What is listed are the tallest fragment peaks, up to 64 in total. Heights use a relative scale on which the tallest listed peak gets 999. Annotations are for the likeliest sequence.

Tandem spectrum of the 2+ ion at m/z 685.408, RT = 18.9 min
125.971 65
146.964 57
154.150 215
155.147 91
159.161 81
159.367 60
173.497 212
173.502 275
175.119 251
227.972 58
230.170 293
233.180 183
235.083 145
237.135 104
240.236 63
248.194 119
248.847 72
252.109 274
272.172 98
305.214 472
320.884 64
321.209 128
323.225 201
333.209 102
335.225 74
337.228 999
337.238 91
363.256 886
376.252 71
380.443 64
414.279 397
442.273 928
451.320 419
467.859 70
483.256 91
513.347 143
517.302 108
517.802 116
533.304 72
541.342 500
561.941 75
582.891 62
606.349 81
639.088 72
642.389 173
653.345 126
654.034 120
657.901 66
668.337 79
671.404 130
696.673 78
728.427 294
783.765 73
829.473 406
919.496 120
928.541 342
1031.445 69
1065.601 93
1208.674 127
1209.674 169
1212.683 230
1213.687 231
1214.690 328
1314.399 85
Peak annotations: 451.320 [y1]; 671.404 [y3]; 728.427 [y4]; 829.473 [y5]; 928.541 [y6]; 442.273 [b1]; 541.342 [b2]; 642.389 [b3]; 919.496 [b6]; 414.279 [a1]; 513.347 [a2]; 305.214 [tag ion]
Assignment: (tmtpro)-HVTGGYK(tmtpro), strong, 90%
Molecular formula: C50[13C]14H102N12[15N]4O16
Share of listed intensity explained: 35%
Cleavages seen: 5 of 6
Source protein: Sorting nexin-30 (Snx30, A0A0G2JUF2)
Location: 228-234

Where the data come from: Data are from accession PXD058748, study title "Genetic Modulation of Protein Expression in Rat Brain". The analysed material came from Rattus norvegicus. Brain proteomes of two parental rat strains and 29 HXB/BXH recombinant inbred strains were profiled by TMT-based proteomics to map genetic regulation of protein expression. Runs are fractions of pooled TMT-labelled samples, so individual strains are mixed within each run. Sample details: material: whole brain. Digested with trypsin. The spectra come from Orbitrap Fusion, and fragmentation was by HCD.